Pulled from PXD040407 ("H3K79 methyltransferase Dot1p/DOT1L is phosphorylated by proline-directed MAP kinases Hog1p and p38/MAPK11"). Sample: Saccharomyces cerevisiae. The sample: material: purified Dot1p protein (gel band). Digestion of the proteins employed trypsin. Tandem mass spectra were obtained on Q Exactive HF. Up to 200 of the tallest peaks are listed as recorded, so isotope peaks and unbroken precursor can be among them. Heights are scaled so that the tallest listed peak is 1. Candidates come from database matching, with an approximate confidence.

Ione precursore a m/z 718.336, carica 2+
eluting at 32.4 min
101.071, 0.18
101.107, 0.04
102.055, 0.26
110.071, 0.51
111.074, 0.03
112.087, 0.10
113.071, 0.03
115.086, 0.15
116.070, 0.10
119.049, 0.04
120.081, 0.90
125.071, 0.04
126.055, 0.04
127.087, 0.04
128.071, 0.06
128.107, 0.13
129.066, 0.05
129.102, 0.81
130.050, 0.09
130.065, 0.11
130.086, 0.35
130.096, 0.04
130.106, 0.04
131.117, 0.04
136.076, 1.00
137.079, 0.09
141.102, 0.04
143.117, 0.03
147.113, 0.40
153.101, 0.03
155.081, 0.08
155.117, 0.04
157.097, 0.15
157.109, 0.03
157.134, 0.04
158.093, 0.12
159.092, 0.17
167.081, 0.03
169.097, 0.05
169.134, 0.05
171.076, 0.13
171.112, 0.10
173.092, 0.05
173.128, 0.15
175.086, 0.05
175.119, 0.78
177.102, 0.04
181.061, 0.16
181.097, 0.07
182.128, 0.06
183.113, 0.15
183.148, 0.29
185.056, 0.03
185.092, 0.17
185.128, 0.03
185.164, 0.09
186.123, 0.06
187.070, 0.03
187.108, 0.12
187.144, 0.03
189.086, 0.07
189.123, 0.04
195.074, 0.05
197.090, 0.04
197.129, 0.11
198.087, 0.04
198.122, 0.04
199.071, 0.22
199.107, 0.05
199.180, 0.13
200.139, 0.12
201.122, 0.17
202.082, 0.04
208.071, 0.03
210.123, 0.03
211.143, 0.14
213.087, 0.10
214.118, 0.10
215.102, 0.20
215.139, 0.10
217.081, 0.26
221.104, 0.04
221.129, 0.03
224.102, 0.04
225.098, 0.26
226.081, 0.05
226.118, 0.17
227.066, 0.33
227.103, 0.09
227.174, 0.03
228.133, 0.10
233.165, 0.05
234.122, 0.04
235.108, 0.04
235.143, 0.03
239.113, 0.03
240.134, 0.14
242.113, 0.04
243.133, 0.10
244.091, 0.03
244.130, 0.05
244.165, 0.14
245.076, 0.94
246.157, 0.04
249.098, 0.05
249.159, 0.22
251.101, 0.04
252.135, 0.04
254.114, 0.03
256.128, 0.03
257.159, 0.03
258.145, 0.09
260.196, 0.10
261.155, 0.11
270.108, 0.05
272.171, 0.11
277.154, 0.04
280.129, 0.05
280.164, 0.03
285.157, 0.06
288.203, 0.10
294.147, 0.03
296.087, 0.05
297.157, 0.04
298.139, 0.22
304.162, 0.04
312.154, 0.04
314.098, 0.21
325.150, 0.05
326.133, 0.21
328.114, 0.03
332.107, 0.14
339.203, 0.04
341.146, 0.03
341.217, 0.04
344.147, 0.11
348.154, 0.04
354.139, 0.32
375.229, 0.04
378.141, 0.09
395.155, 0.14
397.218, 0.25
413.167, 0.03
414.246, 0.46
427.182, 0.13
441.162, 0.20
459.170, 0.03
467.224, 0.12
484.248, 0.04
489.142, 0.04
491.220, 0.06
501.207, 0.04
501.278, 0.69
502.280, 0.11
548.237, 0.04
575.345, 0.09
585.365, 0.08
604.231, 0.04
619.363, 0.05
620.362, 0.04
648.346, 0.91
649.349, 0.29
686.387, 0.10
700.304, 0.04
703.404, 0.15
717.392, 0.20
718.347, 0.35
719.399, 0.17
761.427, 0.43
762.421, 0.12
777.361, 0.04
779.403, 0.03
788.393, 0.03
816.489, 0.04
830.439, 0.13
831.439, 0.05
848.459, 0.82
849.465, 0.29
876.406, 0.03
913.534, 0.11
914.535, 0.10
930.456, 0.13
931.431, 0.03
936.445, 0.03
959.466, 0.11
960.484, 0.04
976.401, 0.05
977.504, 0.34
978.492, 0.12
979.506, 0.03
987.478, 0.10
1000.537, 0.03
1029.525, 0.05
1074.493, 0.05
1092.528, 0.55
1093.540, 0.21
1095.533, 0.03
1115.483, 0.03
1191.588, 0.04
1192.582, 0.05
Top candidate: EDVDESLFSPAAR
Estimated probability: 99%
Chemical formula: C61H94N16O24; Theoretical neutral mass: 1434.6627 Da; Intensity explained: 45%; Backbone bonds with an ion: 10 of 12; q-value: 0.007; From protein: Histone-lysine N-methyltransferase, H3 lysine-79 specific (DOT1, Q04089); Position in protein: 557-569; Precursor neutral mass: 1434.657 Da; Cleavage: one end was not made by the enzyme; Residues the ladder does not order: E1-D2, P10-A11
Assignments:
175.119	y1
246.157	y2
414.246	y4
501.278	y5
648.346	y6
761.427	y7
848.459	y8
977.504	y9
1092.528	y10
1191.588	y11
245.076	b2
344.147	b3
459.170	b4
157.109	y1-H2O
158.093	y1-NH3
397.218	y4-NH3
484.248	y5-NH3
960.484	y9-NH3
227.066	b2-H2O
326.133	b3-H2O
441.162	b4-H2O
102.055	a1
217.081	a2
141.102	int. PA-CO
157.097	int. SP-CO
167.081	int. SP-H2O
169.097	int. PA
173.128	int. SL-CO
183.113	int. SL-H2O
185.092	int. SP
187.108	int. DV-CO
201.122	int. SL
215.102	int. DV
235.108	int. FS
240.134	int. PAA
256.128	int. SPA
314.098	int. DES-H2O
332.107	int. DES
112.087	immonium R-NH3
120.081	immonium F
502.280	y5+i
649.349	y6+i
849.465	y8+i
1093.540	y10+i
1192.582	y11+i